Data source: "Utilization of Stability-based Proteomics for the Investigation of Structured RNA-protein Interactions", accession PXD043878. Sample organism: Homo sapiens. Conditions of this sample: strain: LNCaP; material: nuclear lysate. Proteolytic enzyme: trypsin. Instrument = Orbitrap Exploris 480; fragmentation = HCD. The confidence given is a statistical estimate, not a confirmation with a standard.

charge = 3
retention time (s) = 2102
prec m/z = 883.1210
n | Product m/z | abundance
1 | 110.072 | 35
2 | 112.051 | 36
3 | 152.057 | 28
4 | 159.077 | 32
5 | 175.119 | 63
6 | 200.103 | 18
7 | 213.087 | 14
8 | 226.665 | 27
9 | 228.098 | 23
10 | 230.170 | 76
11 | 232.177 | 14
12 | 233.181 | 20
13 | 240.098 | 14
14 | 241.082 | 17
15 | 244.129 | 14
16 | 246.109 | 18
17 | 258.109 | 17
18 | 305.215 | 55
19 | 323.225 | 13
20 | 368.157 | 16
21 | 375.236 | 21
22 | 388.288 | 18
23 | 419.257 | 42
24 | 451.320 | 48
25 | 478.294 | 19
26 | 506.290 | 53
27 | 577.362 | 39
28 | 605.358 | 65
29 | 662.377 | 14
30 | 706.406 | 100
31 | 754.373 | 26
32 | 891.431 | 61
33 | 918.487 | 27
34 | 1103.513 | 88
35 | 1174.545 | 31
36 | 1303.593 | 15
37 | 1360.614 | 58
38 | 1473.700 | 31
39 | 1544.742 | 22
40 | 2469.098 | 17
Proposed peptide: [TMTpro]-NSVTPDM[Oxidation]MEEM[Oxidation]YK[TMTpro]K[TMTpro]
How sure: 35%
Alternatives: [TMTpro]-NSVTPDMM[Oxidation]EEM[Oxidation]YK[TMTpro]K[TMTpro] - 30%; [TMTpro]-NSVTPDM[Oxidation]M[Oxidation]EEMYK[TMTpro]K[TMTpro] - 25%
From protein: Large ribosomal subunit protein uL18 (RPL5, P46777) | Neutral mass: 2646.341 Da
Annotated peaks, taking the likeliest candidate: 305.215 -> whole tag, 419.257 -> b1, 451.320 -> y1, 478.294 -> a2, 506.290 -> b2, 577.362 -> a3, 605.358 -> b3, 706.406 -> b4, 918.487 -> b6